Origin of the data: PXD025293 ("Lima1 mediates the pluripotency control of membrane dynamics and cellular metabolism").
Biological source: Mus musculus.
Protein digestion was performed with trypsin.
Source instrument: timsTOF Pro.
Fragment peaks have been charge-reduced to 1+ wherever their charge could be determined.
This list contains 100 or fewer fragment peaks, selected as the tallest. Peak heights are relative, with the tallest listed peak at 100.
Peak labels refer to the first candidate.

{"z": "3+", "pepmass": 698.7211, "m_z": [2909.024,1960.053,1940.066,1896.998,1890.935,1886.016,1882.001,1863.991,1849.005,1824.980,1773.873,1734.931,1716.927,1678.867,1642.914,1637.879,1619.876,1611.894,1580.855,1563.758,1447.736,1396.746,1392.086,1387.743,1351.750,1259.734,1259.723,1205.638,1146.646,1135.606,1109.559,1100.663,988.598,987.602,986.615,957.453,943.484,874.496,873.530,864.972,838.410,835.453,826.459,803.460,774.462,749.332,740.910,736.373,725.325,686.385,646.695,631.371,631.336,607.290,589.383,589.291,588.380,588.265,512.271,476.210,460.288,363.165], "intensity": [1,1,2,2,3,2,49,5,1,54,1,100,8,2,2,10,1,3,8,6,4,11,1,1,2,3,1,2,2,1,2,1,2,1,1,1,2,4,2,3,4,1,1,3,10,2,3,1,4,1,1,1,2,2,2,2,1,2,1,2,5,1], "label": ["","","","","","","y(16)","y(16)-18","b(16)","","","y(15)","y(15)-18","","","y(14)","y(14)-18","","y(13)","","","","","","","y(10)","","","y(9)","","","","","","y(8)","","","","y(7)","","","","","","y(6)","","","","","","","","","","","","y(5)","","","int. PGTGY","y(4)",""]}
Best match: VIFPGTGYLC[+57.0215]LVWKTLAR
Match probability: 99%
PTMs: carbamidomethylation on C10
Calculated mass: 2093.1496 Da
Bond coverage: 12 of 17
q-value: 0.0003
Organism: Mus musculus